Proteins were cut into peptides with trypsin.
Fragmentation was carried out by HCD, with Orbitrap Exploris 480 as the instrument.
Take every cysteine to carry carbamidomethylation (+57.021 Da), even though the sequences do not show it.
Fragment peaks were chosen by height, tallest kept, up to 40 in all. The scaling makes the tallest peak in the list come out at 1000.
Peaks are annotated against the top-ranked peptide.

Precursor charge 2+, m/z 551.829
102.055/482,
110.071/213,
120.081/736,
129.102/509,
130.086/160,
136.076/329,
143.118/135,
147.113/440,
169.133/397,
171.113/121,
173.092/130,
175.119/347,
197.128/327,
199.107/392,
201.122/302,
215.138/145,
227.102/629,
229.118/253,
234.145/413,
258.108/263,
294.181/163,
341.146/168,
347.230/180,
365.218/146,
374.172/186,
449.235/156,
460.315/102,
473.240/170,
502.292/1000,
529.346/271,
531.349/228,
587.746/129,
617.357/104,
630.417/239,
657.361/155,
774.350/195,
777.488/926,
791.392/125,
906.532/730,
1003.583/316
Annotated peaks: 102.055 imm. E, 120.081 imm. F, 129.102 y1-H2O, 130.086 y1-NH3, 143.118 int(VA-CO), 147.113 y1, 169.133 a2, 171.113 int(VA), 197.128 b2, 199.107 int(PE-CO), 201.122 int(LS), 227.102 int(PE), 234.145 y2, 347.230 y3, 374.172 int(PEF), 460.315 y4, 473.240 b4, 502.292 y9++, 531.349 y5, 630.417 y6, 657.361 int(PEFVAL), 777.488 y7, 906.532 y8, 1003.583 y9
Best candidate: VPEFVALLSK
Certainty: 0.99
Close rivals: none
Modifications: none | Molecular formula: C53H87N11O14 | Matched intensity: 75% | Cleavages seen: 9 of 9 | Observed mass: 1101.643 Da | Residues whose order the peaks leave open: none